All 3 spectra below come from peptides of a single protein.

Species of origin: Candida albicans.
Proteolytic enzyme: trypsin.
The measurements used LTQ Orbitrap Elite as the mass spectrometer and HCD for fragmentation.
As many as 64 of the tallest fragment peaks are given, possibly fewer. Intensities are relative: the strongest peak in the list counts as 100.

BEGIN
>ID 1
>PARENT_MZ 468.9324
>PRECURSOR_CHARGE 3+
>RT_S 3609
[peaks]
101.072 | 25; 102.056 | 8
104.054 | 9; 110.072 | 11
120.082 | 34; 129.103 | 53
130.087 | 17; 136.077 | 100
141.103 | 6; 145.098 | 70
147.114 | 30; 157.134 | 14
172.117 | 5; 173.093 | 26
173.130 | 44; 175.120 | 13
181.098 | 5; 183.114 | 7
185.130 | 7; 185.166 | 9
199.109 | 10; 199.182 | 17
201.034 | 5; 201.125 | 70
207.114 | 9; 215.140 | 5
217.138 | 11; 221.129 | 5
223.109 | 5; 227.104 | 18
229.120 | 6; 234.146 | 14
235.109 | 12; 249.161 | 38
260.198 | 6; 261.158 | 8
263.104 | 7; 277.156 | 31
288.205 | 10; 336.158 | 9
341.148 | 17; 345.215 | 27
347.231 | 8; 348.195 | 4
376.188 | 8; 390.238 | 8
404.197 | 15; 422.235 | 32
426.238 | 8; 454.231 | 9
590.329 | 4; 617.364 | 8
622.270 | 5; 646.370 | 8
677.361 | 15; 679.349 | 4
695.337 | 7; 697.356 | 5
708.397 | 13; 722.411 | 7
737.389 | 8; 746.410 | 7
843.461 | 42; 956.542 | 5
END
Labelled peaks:
ion	m/z
imm Y	136.077
a2	145.098
y1-H2O	129.103
y7	843.461
y7(2+)	422.235
y1	147.114
b2	173.093
y1-NH3	130.087
internal-PEN	341.148
internal-IPEN	454.231
b3	336.158
y5	617.364
y3	390.238
imm E	102.056
y6	746.410
y8	956.542
internal-PENIKD	697.356
internal-AYL	348.195
Suggested sequence: TAYLIPENIKDK - very high, 99%

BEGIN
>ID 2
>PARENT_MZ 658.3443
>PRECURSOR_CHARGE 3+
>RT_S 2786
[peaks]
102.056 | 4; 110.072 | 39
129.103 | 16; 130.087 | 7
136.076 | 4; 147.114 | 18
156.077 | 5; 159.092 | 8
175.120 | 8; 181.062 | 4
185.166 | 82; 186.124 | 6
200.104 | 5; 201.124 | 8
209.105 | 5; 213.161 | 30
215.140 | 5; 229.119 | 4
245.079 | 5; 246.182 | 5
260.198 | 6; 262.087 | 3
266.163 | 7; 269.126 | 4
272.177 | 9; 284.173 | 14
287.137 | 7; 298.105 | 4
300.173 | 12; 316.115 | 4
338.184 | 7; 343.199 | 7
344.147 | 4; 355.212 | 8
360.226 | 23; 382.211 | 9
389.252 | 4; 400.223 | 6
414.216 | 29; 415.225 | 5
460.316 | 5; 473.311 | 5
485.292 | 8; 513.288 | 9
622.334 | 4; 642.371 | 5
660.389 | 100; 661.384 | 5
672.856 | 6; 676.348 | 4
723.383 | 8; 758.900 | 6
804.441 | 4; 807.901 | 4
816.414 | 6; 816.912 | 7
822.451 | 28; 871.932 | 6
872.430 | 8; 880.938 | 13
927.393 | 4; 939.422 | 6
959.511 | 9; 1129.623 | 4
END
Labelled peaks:
ion	m/z
a2	185.166
imm H	110.072
b2	213.161
y7	822.451
y1	147.114
y1-H2O	129.103
y2	284.173
y16(2+)	880.938
y8	959.511
y13(2+)	723.383
y3	355.212
internal-VE-CO	201.124
y16-NH3(2+)	872.430
y2-H2O	266.163
y1-NH3	130.087
y15(2+) M+1	816.912
y3-NH3	338.184
y15(2+)	816.414
y12(2+)	672.856
y14(2+)	758.900
y16-H2O(2+)	871.932
internal-ED	245.079
internal-AH	209.105
y11(2+)	622.334
internal-PQEIAH	676.348
internal-EDA	316.115
y15-NH3(2+)	807.901
internal-VE	229.119
internal-VED	344.147
y7-H2O	804.441
internal-EDA-H2O	298.105
y10	1129.623
imm E	102.056
Suggested sequence: IVEDATTNGLHPQEIAHK - very high, 99%

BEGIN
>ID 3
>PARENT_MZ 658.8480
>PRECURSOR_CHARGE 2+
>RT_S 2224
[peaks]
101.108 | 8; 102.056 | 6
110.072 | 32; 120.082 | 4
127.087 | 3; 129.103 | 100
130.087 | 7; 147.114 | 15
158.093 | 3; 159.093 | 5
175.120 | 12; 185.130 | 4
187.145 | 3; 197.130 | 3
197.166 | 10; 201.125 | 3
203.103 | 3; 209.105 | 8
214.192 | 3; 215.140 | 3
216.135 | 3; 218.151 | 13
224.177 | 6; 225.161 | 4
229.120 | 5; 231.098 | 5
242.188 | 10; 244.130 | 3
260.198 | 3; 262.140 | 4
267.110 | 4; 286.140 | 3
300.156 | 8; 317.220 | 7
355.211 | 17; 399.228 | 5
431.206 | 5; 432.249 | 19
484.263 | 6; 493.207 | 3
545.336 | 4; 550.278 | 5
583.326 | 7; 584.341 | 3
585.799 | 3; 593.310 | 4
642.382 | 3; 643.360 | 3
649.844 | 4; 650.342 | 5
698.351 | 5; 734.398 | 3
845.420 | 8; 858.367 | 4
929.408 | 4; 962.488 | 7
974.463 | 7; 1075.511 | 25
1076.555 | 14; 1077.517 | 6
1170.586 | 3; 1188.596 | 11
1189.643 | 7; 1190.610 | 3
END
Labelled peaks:
ion	m/z
y1-H2O	129.103
imm H	110.072
y9	1075.511
y3	355.211
y1	147.114
y2	218.151
y10	1188.596
b2	242.188
y7	845.420
internal-HA	209.105
a1	101.108
y1-NH3	130.087
y8	974.463
y5	583.326
b8	962.488
imm E	102.056
b2-H2O	224.177
prec-NH3(2+)	650.342
y6	698.351
b9(2+)	550.278
internal-TE	231.098
internal-VE	229.120
b2-NH3	225.161
imm F	120.082
internal-EH	267.110
prec-H2O(2+)	649.844
internal-LT-H2O	197.130
y2-NH3	201.125
internal-LT	215.140
b10	1170.586
internal-TE-CO	203.103
a2	214.192
internal-LT-CO	187.145
b10(2+)	585.799
Suggested sequence: KLTEFDVEHAK - very high, 99%

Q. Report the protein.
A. Mitochondrial 37S ribosomal protein MRPS35 (CAALFM_C205300CA, A0A1D8PHE0).

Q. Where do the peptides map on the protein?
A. TAYLIPENIKDK (110-121), IVEDATTNGLHPQEIAHK (122-139), KLTEFDVEHAK (236-246).

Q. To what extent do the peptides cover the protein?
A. 41 of 314 residues covered (13%).